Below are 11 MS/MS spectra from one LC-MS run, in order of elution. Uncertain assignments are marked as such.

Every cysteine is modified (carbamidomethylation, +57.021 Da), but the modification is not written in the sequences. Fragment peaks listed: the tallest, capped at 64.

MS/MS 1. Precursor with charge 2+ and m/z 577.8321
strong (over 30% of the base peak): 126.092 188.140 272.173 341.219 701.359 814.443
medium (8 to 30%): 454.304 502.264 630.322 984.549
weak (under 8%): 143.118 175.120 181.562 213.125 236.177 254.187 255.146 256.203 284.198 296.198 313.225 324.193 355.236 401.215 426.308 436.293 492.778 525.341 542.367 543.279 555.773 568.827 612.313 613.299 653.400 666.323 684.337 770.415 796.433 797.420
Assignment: K(+42.01)K(+42.01)LAQTEPR
ID confidence: fairly confident, 90%
Formula: C50H87N15O16
Precursor error: +3.6 ppm
Species: Saccharomyces cerevisiae
Identified fragments: 175.12 y1 +R | 272.17 y2 +P | 401.22 y3 +E | 502.26 y4 +T | 630.32 y5 +Q | 701.36 y6 +A | 814.44 y7 +L | 984.55 y8 +K(+42.01) | 492.78 y8^2+ | 341.22 b2 +K(+42.01)K(+42.01) | 454.30 b3 +L | 525.34 b4 +A | 653.40 b5 +Q | 255.15 y2-NH3 | 612.31 y5-H2O | 613.30 y5-NH3 | 684.34 y6-NH3 | 796.43 y7-H2O | 797.42 y7-NH3 | 324.19 b2-NH3 | 436.29 b3-H2O | 143.12 a1 | 313.23 a2 | 426.31 a3 | 568.83 parent-H2O^2+ | 256.20 K(+42.01)L-CO internal | 284.20 K(+42.01)L internal | 355.24 K(+42.01)LA internal | 126.09 immonium K(ac)-NH3

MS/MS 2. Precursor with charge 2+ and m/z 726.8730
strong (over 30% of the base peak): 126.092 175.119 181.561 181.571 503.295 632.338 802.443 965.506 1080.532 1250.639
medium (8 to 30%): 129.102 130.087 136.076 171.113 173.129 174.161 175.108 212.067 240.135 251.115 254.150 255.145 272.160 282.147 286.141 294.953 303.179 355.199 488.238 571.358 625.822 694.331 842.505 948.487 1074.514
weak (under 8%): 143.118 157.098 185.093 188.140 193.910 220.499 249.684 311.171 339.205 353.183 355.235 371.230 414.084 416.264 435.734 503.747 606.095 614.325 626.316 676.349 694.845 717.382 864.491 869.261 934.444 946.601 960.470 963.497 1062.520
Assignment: TTK(+42.01)DYK(+42.01)ESLQR
ID confidence: fairly confident, 90%
Formula: C62H101N17O23
Precursor error: +4.0 ppm
Species: Saccharomyces cerevisiae
Identified fragments: 175.12 y1 +R | 303.18 y2 +Q | 416.26 y3 +L | 503.30 y4 +S | 632.34 y5 +E | 802.44 y6 +K(+42.01) | 965.51 y7 +Y | 1080.53 y8 +D | 1250.64 y9 +K(+42.01) | 625.82 y9^2+ | 676.35 y10^2+ +T | 488.24 b4 | 614.33 y5-H2O | 948.49 y7-NH3 | 1062.52 y8-H2O | 185.09 b2-H2O | 355.20 b3-H2O | 175.11 a2 | 254.15 TK(+42.01)-H2O internal | 272.16 TK(+42.01) internal | 286.14 K(+42.01)D internal | 126.09 immonium K(ac)-NH3 | 136.08 immonium Y | 143.12 immonium K(ac)

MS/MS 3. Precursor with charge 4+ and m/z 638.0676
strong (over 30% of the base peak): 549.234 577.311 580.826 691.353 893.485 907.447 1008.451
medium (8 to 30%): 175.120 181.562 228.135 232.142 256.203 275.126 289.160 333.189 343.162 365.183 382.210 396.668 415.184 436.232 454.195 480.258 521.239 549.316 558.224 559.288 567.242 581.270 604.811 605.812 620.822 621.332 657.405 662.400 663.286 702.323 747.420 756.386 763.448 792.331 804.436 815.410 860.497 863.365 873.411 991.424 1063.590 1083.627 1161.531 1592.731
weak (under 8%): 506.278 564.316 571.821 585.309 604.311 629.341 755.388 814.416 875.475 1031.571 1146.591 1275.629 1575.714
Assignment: HHTSAEEAQK(+42.01)LEDGK(+42.01)INPFTGR
ID confidence: fairly confident, 90%
Formula: C109H169N33O38
Precursor error: +4.2 ppm
Species: Saccharomyces cerevisiae
Identified fragments: 175.12 y1 +R | 232.14 y2 +G | 333.19 y3 +T | 480.26 y4 +F | 577.31 y5 +P | 289.16 y5^2+ | 691.35 y6 +N | 804.44 y7 +I | 1031.57 y9 +GK(+42.01) | 1146.59 y10 +D | 1275.63 y11 +E | 275.13 b2 +HH | 663.29 b6 | 792.33 b7 +E | 396.67 b7^2+ | 863.37 b8 +A | 991.42 b9 +Q | 1161.53 b10 +K(+42.01) | 581.27 b10^2+ | 1575.71 b14 | 873.41 b15^2+ +K(+42.01) | 228.14 GK(+42.01) internal | 343.16 DGK(+42.01) internal | 415.18 LEDG internal

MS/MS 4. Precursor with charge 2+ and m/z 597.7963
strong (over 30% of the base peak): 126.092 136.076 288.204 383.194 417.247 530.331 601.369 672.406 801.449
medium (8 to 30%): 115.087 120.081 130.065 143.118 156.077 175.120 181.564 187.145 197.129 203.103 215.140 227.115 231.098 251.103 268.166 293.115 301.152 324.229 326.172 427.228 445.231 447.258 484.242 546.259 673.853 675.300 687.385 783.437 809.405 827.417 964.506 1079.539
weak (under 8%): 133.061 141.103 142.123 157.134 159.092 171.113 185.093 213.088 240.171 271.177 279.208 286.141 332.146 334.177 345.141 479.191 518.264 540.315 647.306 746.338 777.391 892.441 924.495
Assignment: TENYFLSIAH
ID confidence: fairly confident, 95%
Formula: C55H79N13O17
Precursor error: +5.3 ppm
Species: Saccharomyces cerevisiae
Identified fragments: 156.08 y1 +H | 227.12 y2 +A | 427.23 y4 +SI | 540.32 y5 +L | 687.39 y6 +F | 231.10 b2 +TE | 345.14 b3 +N | 213.09 b2-H2O | 203.10 a2 | 120.08 immonium F | 136.08 immonium Y

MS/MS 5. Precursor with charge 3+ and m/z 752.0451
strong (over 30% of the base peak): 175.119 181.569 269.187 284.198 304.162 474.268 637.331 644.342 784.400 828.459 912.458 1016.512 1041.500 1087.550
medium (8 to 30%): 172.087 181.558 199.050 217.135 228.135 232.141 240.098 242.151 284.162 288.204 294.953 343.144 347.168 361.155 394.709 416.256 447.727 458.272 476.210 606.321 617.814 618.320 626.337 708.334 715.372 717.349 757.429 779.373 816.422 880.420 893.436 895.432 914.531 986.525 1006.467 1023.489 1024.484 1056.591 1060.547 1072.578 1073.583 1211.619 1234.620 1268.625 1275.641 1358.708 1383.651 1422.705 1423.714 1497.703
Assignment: MTQLGLLNDGK(+42.01)EQFYK(+42.01)ER
ID confidence: fairly confident, 90%
Formula: C99H156N26O32S
Precursor error: +1.6 ppm
Species: Saccharomyces cerevisiae
Identified fragments: 175.12 y1 +R | 304.16 y2 +E | 474.27 y3 +K(+42.01) | 637.33 y4 +Y | 784.40 y5 +F | 912.46 y6 +Q | 1041.50 y7 +E | 1268.63 y9 +GK(+42.01) | 1383.65 y10 +D | 1497.70 y11 +N | 361.16 b3 +MTQ | 644.34 b6 +LGL | 757.43 b7 +L | 895.43 y6-NH3 | 447.73 y6-H2O^2+ | 1023.49 y7-H2O | 1024.48 y7-NH3 | 343.14 b3-H2O | 626.34 b6-H2O | 228.14 LN internal | 242.15 QL internal | 284.20 LGL internal

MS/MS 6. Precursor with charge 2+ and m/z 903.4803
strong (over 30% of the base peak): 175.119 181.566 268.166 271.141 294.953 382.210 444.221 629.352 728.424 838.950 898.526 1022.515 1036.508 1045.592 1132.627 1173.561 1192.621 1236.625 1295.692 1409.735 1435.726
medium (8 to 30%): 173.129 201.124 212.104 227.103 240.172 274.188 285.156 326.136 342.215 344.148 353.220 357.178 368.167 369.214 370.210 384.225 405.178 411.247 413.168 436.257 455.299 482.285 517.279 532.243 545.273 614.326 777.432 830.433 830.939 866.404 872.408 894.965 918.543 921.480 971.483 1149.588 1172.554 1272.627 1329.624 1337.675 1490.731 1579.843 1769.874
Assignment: SLK(+42.01)GWK(+42.01)EVEYEVVR
ID confidence: tentative, 40%
Next best: another sequence or form, tentative, 60%
Identified fragments: 175.12 y1 +R | 274.19 y2 +V | 1022.52 y8 | 1192.62 y9 +K(+42.01) | 1435.73 y11 +GW | 201.12 b2 +SL | 614.33 b5 +K(+42.01)GW | 353.22 b3-H2O | 173.13 a2 | 894.97 parent-NH3^2+

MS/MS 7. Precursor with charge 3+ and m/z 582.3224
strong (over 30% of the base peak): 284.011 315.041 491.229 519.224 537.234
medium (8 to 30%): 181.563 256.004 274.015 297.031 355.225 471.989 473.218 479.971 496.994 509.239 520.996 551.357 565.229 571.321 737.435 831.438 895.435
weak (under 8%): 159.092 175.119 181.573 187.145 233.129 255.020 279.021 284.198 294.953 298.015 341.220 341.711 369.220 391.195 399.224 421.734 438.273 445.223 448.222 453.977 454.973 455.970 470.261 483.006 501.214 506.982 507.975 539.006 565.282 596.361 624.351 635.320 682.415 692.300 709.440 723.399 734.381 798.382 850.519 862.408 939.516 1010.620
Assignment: LPK(+42.01)K(+42.01)WIPYAELM(+15.99)R
ID confidence: doubtful, 30%
Next best: another sequence or form, leaning, 70%
Identified fragments: 175.12 y1 +R | 635.32 y5 | 798.38 y6 +Y | 895.44 y7 +P | 448.22 y7^2+ | 551.36 b4 | 737.44 b5 +W | 369.22 b5^2+ | 850.52 b6 +I | 571.32 y5-CH4SO | 734.38 y6-CH4SO | 831.44 y7-CH4SO | 709.44 a5 | 159.09 immonium W

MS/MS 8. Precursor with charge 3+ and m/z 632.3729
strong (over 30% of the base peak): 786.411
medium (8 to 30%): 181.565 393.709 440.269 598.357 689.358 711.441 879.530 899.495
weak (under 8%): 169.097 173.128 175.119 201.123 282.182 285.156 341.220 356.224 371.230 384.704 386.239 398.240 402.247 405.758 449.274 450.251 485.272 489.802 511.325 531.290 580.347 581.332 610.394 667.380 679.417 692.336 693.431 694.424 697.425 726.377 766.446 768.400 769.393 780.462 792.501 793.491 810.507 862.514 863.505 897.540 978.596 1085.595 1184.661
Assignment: TVK(+42.01)NILVSVLPGTEK(+42.01)GR
ID confidence: fairly confident, 85%
Next best: another sequence or form, doubtful, 15%
Formula: C84H147N23O26
Precursor error: +4.3 ppm
Species: Saccharomyces cerevisiae
Identified fragments: 175.12 y1 +R | 402.25 y3 +K(+42.01)G | 531.29 y4 +E | 689.36 y6 +GT | 786.41 y7 +P | 393.71 y7^2+ | 899.50 y8 +L | 450.25 y8^2+ | 1085.60 y10 +SV | 1184.66 y11 +V | 201.12 b2 +TV | 371.23 b3 +K(+42.01) | 485.27 b4 +N | 598.36 b5 +I | 711.44 b6 +L | 356.22 b6^2+ | 810.51 b7 +V | 405.76 b7^2+ | 897.54 b8 +S | 449.27 b8^2+ | 768.40 y7-H2O | 384.70 y7-H2O^2+ | 580.35 b5-H2O | 581.33 b5-NH3 | 693.43 b6-H2O | 792.50 b7-H2O | 879.53 b8-H2O | 440.27 b8-H2O^2+ | 978.60 b9-H2O | 489.80 b9-H2O^2+ | 173.13 a2 | 285.16 K(+42.01)N internal | 341.22 NIL internal | 398.24 K(+42.01)NI internal | 511.33 K(+42.01)NIL internal

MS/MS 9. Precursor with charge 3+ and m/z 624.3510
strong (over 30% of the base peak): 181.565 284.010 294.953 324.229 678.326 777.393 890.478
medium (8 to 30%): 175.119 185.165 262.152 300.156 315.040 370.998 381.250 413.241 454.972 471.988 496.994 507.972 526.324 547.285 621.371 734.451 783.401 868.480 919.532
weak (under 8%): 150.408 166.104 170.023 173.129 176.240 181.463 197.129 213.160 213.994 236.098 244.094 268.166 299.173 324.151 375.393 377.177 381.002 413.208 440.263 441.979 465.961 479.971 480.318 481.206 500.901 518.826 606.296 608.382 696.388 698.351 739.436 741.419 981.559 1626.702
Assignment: K(+42.01)ELIVNEILVMK(+42.01)DSR
ID confidence: fairly confident, 90%
Formula: C82H143N21O26S
Precursor error: +4.2 ppm
Species: Saccharomyces cerevisiae
Identified fragments: 175.12 y1 +R | 262.15 y2 +S | 377.18 y3 +D | 547.29 y4 +K(+42.01) | 678.33 y5 +M | 777.39 y6 +V | 890.48 y7 +L | 300.16 b2 +K(+42.01)E | 413.24 b3 +L | 526.32 b4 +I | 739.44 b6 +VN | 868.48 b7 +E | 981.56 b8 +I

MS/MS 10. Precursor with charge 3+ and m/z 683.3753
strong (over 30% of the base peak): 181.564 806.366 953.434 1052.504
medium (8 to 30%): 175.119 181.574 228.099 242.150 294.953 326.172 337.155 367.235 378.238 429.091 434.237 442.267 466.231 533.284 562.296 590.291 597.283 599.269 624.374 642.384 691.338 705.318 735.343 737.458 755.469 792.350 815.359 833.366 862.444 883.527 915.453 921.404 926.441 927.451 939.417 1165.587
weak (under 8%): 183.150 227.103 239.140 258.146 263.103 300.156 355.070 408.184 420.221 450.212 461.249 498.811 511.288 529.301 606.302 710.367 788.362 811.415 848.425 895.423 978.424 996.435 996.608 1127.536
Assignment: SK(+42.01)K(+42.01)TLLQLVFDEQSTAR
ID confidence: leaning, 80%
Next best: another sequence or form, doubtful, 20%
Identified fragments: 175.12 y1 +R | 434.24 y4 +STA | 562.30 y5 +Q | 691.34 y6 +E | 806.37 y7 +D | 953.43 y8 +F | 1052.50 y9 +V | 1165.59 y10 +L | 258.15 b2 +SK(+42.01) | 529.30 b4 +K(+42.01)T | 642.38 b5 +L | 755.47 b6 +L | 378.24 b6^2+ | 883.53 b7 +Q | 442.27 b7^2+ | 996.61 b8 +L | 498.81 b8^2+ | 788.36 y7-H2O | 511.29 b4-H2O | 624.37 b5-H2O | 737.46 b6-H2O | 242.15 LQ internal | 263.10 FD internal

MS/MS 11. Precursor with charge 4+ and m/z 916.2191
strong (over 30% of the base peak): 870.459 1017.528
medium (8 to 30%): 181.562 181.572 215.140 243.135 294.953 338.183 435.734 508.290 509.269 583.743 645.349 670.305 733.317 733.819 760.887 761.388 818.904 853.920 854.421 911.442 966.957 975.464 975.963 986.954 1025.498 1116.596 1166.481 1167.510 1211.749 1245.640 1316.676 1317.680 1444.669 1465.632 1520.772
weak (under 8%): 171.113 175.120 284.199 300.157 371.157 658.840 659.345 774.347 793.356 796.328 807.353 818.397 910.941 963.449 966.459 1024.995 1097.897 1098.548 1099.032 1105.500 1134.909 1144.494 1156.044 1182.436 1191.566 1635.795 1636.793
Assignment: no peptide assigned

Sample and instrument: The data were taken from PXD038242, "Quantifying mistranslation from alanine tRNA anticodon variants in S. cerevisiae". Sample origin: Saccharomyces cerevisiae. Digestion of the proteins employed trypsin. MS instrument: Orbitrap Eclipse | fragmentation: HCD.